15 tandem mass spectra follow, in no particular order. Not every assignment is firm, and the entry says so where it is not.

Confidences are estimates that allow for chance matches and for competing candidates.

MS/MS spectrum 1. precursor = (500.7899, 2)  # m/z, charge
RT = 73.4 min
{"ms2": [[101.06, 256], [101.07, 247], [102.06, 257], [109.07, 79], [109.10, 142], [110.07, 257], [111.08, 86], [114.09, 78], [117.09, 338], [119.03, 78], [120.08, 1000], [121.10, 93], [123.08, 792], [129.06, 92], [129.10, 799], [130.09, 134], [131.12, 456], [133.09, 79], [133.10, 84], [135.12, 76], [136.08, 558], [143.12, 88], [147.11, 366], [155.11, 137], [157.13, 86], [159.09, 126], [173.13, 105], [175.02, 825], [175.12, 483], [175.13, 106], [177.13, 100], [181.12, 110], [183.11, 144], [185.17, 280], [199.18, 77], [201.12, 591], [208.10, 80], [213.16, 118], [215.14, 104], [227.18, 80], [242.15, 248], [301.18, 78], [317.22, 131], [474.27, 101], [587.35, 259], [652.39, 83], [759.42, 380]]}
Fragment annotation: no assignments
Hits: none found

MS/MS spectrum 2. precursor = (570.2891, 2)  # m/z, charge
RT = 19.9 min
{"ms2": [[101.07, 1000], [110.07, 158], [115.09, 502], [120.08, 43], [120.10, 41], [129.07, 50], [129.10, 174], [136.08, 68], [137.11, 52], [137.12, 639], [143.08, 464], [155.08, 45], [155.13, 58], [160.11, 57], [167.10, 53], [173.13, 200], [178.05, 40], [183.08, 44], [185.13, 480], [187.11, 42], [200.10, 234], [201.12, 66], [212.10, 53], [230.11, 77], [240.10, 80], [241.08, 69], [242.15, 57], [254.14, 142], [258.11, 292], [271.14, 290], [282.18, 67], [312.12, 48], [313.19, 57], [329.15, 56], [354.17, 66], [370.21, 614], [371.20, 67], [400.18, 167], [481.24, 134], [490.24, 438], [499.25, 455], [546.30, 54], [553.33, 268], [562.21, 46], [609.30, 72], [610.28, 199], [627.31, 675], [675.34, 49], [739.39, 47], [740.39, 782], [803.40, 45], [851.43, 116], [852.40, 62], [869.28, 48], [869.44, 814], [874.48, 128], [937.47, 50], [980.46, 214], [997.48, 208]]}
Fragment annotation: imm. Q (101.07), a2 (115.09), b2 (143.08), y1 (185.13), internal-AQ (200.10), internal-QE-CO (230.11), internal-QE-H2O (240.10), internal-LQ (242.15), internal-QE (258.11), b3 (271.14), y2 (313.19), internal-AQE (329.15), y3 (370.21), internal-QEL (371.20), b4 (400.18), y4-H2O (481.24), y8-H2O²⁺ (490.24), y4 (499.25), y5-H2O (609.30), y5-NH3 (610.28), y5 (627.31), y6 (740.39), y7-H2O (851.43), y7-NH3 (852.40), y7 (869.44), y8-NH3 (980.46)
Hits:
- AAQELQEGQR[Label:13C(6)15N(4)] (confident)
Modified residues: a heavy SILAC label on R10
Theoretical neutral mass: 1138.5606 Da

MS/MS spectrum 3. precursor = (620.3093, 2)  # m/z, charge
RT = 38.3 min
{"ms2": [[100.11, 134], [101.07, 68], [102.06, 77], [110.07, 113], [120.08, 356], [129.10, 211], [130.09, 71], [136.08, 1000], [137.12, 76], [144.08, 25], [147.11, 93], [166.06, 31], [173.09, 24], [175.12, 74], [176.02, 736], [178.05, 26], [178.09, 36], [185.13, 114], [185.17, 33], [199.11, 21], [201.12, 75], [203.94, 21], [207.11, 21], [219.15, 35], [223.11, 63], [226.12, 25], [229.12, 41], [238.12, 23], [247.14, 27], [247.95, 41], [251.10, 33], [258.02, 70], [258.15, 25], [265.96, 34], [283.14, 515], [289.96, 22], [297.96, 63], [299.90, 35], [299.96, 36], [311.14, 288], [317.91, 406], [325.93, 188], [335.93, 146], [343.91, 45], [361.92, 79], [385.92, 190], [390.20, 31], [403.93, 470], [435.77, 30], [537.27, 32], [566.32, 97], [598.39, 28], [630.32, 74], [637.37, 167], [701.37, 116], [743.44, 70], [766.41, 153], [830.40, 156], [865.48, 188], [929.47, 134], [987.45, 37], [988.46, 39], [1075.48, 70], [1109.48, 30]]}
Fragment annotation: imm. E (102.06), imm. F (120.08), imm. Y (136.08), y1 (185.13), a2 (283.14), b2 (311.14), y6-CH4SO (566.32), y6 (630.32), y7-CH4SO (637.37), y7 (701.37), y8-CH4SO (766.41), y8 (830.40), y9-CH4SO (865.48), y9 (929.47)
Hits:
- YFVEAGAM[Oxidation]AVR[Label:13C(6)15N(4)] (possible)

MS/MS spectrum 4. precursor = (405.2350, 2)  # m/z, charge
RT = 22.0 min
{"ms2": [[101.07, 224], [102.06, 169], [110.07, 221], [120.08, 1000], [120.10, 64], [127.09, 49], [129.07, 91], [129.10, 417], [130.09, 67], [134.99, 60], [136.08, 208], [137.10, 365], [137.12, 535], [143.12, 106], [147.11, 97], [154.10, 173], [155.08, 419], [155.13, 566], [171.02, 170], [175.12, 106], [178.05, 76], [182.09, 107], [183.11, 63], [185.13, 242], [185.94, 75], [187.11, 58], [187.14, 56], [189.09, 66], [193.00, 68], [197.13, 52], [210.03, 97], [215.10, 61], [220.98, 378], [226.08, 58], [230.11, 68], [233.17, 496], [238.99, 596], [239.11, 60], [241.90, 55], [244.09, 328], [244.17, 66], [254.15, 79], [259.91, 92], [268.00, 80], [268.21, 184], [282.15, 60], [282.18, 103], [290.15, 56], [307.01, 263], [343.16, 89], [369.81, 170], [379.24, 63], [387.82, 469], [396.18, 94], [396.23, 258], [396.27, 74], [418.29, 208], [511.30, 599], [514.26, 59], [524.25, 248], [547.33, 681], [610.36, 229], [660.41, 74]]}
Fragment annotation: a1 (101.07), y1-H2O (137.12), y1 (155.13), b2-H2O (182.09), y2 (268.21), b3-NH3 (282.15), internal-VDQ (343.16), y3-NH3 (379.24), b4-H2O (396.18), prec-H2O²⁺ (396.23), y3 (396.27), y4 (511.30), b5-H2O (524.25), y5 (610.36)
Hits:
- QAVDQIK[Label:13C(6)15N(2)] (confident)
Modified residues: a heavy SILAC label on K7
Theoretical neutral mass: 808.4534 Da

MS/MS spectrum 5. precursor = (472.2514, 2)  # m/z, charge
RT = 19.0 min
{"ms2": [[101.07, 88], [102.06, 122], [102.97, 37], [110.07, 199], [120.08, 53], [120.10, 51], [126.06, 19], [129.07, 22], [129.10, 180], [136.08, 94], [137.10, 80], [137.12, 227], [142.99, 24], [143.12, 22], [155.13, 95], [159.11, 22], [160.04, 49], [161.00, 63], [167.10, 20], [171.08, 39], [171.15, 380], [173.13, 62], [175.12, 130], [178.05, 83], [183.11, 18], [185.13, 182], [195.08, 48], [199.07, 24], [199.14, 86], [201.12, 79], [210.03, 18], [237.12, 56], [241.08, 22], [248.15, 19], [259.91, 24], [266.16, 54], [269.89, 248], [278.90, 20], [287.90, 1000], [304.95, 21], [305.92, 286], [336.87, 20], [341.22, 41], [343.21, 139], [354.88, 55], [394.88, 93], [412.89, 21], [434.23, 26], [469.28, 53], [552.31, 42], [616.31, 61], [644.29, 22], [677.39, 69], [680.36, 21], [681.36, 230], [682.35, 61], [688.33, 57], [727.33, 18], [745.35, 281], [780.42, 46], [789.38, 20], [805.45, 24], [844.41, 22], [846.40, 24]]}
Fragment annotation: imm. Q (101.07), imm. E (102.06), a2 (171.15), y1 (185.13), b2 (199.14), y3 (341.22), y4 (469.28), y5-CH4SO (552.31), y5 (616.31), y6-CH4SO (681.36), y6-H2O (727.33), y6 (745.35), y7-CH4SO (780.42), y7 (844.41)
Hits:
- VVEM[Oxidation]QGVR[Label:13C(6)15N(4)] (confident)
Modified residues: oxidation on M4 and a heavy SILAC label on R8
Theoretical neutral mass: 942.4832 Da

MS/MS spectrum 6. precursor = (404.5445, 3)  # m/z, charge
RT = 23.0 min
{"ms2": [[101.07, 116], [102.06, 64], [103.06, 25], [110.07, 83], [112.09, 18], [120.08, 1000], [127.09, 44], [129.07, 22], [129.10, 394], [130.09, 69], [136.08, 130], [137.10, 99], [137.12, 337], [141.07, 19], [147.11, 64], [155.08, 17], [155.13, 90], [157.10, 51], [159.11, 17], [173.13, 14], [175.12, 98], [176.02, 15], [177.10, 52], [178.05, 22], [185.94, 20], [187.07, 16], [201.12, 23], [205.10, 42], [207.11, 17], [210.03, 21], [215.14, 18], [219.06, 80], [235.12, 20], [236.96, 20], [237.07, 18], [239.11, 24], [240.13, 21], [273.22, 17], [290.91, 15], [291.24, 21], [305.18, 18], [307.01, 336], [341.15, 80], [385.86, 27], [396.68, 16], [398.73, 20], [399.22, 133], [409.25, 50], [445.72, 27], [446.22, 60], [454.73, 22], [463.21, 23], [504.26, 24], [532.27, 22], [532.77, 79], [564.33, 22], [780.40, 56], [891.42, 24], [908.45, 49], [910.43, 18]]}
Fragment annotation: imm. Q (101.07), imm. F (120.08), y1-H2O (137.12), y1 (155.13), a2 (177.10), b2 (205.10), y7-H2O²⁺ (445.72), y7-NH3²⁺ (446.22), y7²⁺ (454.73), y8²⁺ (504.26), y9²⁺ (532.77), y4 (564.33), y6 (780.40), y7-NH3 (891.42), y7 (908.45)
Hits:
- FGVQTDR[Label:13C(6)15N(4)]QDK[Label:13C(6)15N(2)] (likely)

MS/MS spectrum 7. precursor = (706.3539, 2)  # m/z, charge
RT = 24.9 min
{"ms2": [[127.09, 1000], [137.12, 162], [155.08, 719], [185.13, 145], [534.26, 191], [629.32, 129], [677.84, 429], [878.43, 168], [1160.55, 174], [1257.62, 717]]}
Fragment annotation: a2 (127.09), b2 (155.08), y1 (185.13), b6 (534.26), y13²⁺ (629.32), y14²⁺ (677.84), y9 (878.43), y12 (1160.55), y13 (1257.62)
Hits:
- GPPGPQGPAGEQGPR[Label:13C(6)15N(4)] (probable)
Modified residues: a heavy SILAC label on R15
Theoretical neutral mass: 1410.6879 Da

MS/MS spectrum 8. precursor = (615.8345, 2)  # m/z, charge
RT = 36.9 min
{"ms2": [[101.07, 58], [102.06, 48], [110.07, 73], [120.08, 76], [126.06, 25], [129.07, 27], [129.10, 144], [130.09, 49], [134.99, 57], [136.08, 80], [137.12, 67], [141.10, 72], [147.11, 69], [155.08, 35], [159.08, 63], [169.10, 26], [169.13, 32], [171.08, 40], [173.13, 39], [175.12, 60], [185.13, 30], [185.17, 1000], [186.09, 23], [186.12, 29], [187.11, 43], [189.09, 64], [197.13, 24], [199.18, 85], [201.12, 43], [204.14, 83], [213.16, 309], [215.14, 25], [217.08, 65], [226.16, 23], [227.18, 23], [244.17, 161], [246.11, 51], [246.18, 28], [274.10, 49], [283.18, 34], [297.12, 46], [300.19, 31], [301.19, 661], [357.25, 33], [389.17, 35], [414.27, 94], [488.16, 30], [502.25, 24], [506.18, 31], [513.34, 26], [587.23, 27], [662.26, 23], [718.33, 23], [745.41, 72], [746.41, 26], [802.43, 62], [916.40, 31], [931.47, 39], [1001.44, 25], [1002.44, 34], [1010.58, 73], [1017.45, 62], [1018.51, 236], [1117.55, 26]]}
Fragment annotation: no assignments
Hits: not identified

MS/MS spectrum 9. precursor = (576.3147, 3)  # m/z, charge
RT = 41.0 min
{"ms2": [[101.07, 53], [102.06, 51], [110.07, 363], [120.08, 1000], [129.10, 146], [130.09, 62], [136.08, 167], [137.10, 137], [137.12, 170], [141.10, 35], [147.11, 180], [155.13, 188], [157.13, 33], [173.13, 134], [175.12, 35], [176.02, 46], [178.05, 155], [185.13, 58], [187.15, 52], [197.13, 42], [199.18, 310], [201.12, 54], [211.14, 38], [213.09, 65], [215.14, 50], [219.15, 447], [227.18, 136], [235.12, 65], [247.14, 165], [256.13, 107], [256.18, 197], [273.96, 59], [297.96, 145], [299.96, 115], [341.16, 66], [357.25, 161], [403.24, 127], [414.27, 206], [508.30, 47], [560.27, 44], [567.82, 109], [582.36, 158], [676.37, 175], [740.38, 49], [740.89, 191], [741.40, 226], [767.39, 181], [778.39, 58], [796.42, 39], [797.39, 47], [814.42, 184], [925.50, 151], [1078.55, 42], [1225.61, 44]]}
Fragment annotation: imm. E (102.06), imm. F (120.08), y1-H2O (137.12), y1 (155.13), a2 (219.15), b2 (247.14), y2 (256.18), y3 (403.24), y12²⁺ (676.37), y13²⁺ (740.89), y13²⁺ isotope (741.40), b14-NH3²⁺ (778.39), y14²⁺ (814.42), b11 (1225.61)
Hits:
- VFEGNR[Label:13C(6)15N(4)]PTNSIVFTK[Label:13C(6)15N(2)] (confident)
Modified residues: a heavy SILAC label on R6 and a heavy SILAC label on K15
Theoretical neutral mass: 1725.9169 Da

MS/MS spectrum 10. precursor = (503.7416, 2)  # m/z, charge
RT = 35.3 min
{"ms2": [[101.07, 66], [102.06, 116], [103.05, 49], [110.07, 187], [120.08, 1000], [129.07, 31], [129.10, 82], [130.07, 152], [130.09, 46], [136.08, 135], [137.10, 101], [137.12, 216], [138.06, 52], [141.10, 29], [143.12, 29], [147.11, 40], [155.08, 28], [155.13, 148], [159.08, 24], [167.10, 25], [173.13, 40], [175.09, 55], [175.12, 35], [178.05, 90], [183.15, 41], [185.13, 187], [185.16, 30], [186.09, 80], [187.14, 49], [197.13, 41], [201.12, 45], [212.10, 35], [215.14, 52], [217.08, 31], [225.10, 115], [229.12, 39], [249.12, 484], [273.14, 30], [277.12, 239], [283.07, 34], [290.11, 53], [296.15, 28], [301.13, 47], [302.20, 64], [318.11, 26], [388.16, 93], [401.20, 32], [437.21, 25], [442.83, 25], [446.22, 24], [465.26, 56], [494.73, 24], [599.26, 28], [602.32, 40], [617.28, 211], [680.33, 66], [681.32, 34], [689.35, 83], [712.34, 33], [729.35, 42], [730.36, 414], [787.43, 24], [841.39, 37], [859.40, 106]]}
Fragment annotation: imm. E (102.06), imm. F (120.08), y1 (185.13), internal-LD-CO (201.12), internal-DT (217.08), internal-LD (229.12), a2 (249.12), b2 (277.12), y3 (401.20), y5 (617.28), y6 (730.36), y7-H2O (841.39), y7 (859.40)
Hits:
- FELDTSER[Label:13C(6)15N(4)] (confident)
Modified residues: a heavy SILAC label on R8
Theoretical neutral mass: 1005.4643 Da

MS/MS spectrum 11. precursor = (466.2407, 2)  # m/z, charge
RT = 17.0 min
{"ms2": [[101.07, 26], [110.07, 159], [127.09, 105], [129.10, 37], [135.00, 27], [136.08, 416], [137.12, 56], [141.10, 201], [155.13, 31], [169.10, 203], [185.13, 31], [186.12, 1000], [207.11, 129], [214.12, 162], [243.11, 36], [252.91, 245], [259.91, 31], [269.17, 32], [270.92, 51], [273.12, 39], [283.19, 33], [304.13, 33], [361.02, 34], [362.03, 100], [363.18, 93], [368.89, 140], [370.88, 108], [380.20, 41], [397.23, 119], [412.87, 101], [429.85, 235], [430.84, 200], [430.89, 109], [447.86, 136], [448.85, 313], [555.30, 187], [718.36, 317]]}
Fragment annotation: imm. Q (101.07), imm. Y (136.08), y1-H2O (137.12), y1 (155.13), a2 (186.12), b2 (214.12), internal-NQ (243.11), y2 (283.19), y3-NH3 (380.20), y3 (397.23), y5 (555.30), y6 (718.36)
Hits:
- NVYSANQK[Label:13C(6)15N(2)] (confident)
Modified residues: a heavy SILAC label on K8
Theoretical neutral mass: 930.4650 Da

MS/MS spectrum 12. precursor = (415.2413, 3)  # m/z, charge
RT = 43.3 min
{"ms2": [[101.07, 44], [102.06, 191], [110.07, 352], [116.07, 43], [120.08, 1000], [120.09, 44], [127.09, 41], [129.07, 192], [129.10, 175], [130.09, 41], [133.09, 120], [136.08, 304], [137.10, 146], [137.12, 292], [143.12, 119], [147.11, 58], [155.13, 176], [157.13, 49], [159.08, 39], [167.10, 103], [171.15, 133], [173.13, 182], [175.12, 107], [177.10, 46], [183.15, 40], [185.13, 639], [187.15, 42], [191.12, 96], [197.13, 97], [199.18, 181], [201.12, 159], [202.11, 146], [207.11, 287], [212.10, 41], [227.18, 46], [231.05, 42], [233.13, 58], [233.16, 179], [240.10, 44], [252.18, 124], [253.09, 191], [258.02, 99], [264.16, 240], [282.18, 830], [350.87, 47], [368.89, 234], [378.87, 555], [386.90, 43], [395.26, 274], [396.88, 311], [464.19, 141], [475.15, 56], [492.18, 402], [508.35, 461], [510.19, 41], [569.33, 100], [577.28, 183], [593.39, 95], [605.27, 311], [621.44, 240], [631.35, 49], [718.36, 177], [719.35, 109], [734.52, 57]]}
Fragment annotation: imm. Q (101.07), a1 (102.06), imm. H (110.07), y1 (185.13), b2-H2O (240.10), y2 (282.18), y3 (395.26), b4-H2O (492.18), y4 (508.35), b4 (510.19), b5-H2O (605.27), y5 (621.44), b6-H2O (718.36), y6 (734.52)
Hits:
- EQDHIIIIPR[Label:13C(6)15N(4)] (confident)
Modified residues: a heavy SILAC label on R10
Theoretical neutral mass: 1242.6960 Da

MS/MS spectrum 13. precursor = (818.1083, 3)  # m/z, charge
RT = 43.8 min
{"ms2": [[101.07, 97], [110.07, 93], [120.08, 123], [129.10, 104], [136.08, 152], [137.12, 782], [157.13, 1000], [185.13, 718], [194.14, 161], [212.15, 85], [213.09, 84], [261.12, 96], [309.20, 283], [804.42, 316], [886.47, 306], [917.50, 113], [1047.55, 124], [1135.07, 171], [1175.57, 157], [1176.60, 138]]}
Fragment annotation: imm. Q (101.07), imm. Y (136.08), a2 (157.13), b2 (185.13), internal-GK[Label:13C(6)15N(2)] (194.14), y6 (804.42), y14²⁺ (886.47), y7 (917.50), y17²⁺ (1047.55), y9 (1175.57)
Hits:
- ALSSEGK[Label:13C(6)15N(2)]PYVTK[Label:13C(6)15N(2)]EELYQNLTR[Label:13C(6)15N(4)] (probable)
Modified residues: a heavy SILAC label on K7, a heavy SILAC label on K12 and a heavy SILAC label on R21
Theoretical neutral mass: 2451.2856 Da

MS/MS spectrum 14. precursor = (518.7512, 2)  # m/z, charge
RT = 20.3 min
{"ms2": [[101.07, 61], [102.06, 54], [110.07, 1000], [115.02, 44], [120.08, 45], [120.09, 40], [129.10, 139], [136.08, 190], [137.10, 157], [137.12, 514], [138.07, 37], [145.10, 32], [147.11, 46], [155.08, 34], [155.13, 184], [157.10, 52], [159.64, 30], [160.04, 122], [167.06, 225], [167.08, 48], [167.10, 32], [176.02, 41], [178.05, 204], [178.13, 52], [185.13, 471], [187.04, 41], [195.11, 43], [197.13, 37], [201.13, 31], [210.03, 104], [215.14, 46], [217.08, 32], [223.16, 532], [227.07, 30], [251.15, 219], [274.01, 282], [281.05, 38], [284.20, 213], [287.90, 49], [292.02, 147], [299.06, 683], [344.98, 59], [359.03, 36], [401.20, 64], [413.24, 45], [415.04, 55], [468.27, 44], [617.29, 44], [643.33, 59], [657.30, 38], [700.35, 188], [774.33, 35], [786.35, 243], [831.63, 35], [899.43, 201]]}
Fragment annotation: imm. E (102.06), imm. H (110.07), y1 (185.13), a2 (223.16), b2 (251.15), y2 (284.20), y3 (413.24), y5 (657.30), y6 (786.35), y7 (899.43)
Hits:
- HIEEDEVR[Label:13C(6)15N(4)] (confident)
Modified residues: a heavy SILAC label on R8
Theoretical neutral mass: 1035.4861 Da

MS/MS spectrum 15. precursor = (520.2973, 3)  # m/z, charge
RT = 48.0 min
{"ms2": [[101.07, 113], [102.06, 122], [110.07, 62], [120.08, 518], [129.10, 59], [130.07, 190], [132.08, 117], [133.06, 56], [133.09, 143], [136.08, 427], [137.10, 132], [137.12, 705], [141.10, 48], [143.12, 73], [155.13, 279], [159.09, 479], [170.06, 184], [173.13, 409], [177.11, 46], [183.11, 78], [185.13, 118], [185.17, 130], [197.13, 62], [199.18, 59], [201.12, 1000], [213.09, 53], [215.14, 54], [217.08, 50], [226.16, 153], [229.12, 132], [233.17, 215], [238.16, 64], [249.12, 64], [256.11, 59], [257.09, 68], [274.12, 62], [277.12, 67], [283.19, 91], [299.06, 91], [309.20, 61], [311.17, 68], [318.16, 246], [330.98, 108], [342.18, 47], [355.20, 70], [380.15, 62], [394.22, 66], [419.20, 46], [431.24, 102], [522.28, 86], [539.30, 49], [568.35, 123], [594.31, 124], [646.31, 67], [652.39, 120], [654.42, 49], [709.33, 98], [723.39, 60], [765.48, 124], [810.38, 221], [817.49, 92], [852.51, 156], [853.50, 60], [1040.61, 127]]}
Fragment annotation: imm. E (102.06), imm. F (120.08), imm. Y (136.08), y1-H2O (137.12), y1 (155.13), y2 (226.16), a2 (233.17), y6 (654.42), y12²⁺ (723.39), y7 (817.49)
Hits:
- LFEDTK[Label:13C(6)15N(2)]YTTLIAK[Label:13C(6)15N(2)] (possible)

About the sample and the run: Sample conditions: organism: Homo sapiens; hepatitis C virus; strain: Huh7.5; material: cell lysate streptavidin pull-down; extract: biotinylated proteins, streptavidin enrichment, in-gel trypsin digest. Protease for the digest: trypsin. Spectra from Q Exactive, fragmentation method HCD.